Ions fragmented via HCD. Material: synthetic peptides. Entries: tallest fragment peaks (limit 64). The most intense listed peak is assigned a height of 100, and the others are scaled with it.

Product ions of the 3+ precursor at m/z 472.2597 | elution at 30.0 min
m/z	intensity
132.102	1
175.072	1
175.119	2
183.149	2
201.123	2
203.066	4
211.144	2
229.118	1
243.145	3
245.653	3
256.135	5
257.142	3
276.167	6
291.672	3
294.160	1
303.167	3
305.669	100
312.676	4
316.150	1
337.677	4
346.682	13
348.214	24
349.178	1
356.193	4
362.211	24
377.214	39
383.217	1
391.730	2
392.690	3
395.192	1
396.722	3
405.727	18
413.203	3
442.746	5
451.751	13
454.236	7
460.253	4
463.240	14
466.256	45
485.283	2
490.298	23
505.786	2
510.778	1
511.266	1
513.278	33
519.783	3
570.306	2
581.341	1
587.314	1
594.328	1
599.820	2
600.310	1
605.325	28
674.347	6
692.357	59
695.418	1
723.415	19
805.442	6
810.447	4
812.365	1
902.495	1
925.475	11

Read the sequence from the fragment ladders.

Precursor m/z = 472.2597, charge = 3+, neutral mass = 1413.757 Da.

The y ladder begins at 19.018 (water plus a proton) and is read from the C-terminus:
y1 175.119: +156.101 = R
y2 276.167: +101.048 = T
y3 377.214: +101.047 = T
y4 490.298: +113.084 = L/I
y5 605.325: +115.027 = D
y6 692.357: +87.032 = S
y7 805.442: +113.085 = L/I
y8 902.495: +97.053 = P
What remains between the final y ion and the whole peptide (MH+)? 512.27 = an unassigned stretch

b ladder from the N-terminus, baseline proton = 1.007:
b ion 513.278: +512.271 = an unassigned stretch
b ion 723.415: +210.137 = a gap, perhaps L/I + P
b ion 810.447: +87.032 = S
b ion 925.475: +115.028 = D

Reading, N- to C-terminus: <512.271>PLSDLTTR (unresolved stretches are given as masses). Leu and Ile weigh the same, so both are written L.

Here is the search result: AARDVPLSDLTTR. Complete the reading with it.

The gap of 512.271 is AARDV, calculated 512.271.
Calculated mass 1413.758 Da; observed 1413.757 Da.

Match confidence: 99%
Interpreted peaks: 175.119 (y_1), 276.167 (y_2), 377.214 (y_3), 490.298 (y_4), 245.653 (y_4^2), 605.325 (y_5), 303.167 (y_5^2), 692.357 (y_6), 346.682 (y_6^2), 805.442 (y_7), 902.495 (y_8), 451.751 (y_8^2), 513.278 (b_5), 257.142 (b_5^2), 305.669 (b_6^2), 723.415 (b_7), 362.211 (b_7^2), 810.447 (b_8), 405.727 (b_8^2), 925.475 (b_9), 463.240 (b_9^2), 519.783 (b_10^2), 570.306 (b_11^2), 587.314 (y_5-H2O), 294.160 (y_5-H2O^2), 674.347 (y_6-H2O), 337.677 (y_6-H2O^2), 442.746 (y_8-H2O^2), 396.722 (b_8-H2O^2), 454.236 (b_9-H2O^2), 510.778 (b_10-H2O^2), 511.266 (b_10-NH3^2), 485.283 (a_5), 695.418 (a_7), 466.256 (precursor-H2O^3), 175.072 (SD-CO internal), 183.149 (PL-CO internal), 201.123 (LS internal), 203.066 (SD internal), 211.144 (PL internal), 229.118 (DL internal), 316.150 (LSD internal), 413.203 (PLSD internal)